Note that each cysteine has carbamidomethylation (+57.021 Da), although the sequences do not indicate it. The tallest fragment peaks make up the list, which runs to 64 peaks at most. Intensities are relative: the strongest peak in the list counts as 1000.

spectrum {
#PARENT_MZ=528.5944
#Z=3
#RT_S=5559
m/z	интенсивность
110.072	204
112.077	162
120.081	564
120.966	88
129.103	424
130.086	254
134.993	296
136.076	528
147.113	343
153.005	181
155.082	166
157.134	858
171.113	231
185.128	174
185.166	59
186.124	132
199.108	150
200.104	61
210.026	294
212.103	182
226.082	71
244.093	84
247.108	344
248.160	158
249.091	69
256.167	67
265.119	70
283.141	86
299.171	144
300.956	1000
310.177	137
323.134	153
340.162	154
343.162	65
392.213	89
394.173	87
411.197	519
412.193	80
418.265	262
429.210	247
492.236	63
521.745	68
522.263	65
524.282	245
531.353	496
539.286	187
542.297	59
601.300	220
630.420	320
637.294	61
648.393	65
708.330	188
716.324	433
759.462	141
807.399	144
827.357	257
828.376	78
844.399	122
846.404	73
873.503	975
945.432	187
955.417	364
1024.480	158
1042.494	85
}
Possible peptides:
#1 QAASAIPTQN[Deamidated]GSFYK	99%
Calculated monoisotopic mass: 1582.7627 Da | Matched intensity: 35% | Bonds covered: 8 of 14 | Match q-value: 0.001 | Order not fixed by the main ion series: Q1-A2, A3-A5, T8-Q9, G11-F13
Ions assigned:
120.081  imm. F
136.076  imm. Y
411.197  b5-H2O
716.324  y6
129.103  y1-H2O
147.113  y1
827.357  y7-NH3
130.086  y1-NH3
429.210  b5
524.282  b6-H2O
601.300  y5
945.432  y8
1024.480  y9-H2O
340.162  b4-H2O
310.177  y2
1042.494  y9
521.745  y9++
200.104  b2
542.297  b6

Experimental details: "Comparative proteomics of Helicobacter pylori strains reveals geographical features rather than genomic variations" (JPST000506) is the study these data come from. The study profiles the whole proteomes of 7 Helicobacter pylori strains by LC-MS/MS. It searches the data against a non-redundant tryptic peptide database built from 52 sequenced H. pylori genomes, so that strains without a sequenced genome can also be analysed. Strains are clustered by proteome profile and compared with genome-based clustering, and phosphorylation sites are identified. Sample conditions: organism: Helicobacter pylori. Digestion of the proteins employed trypsin.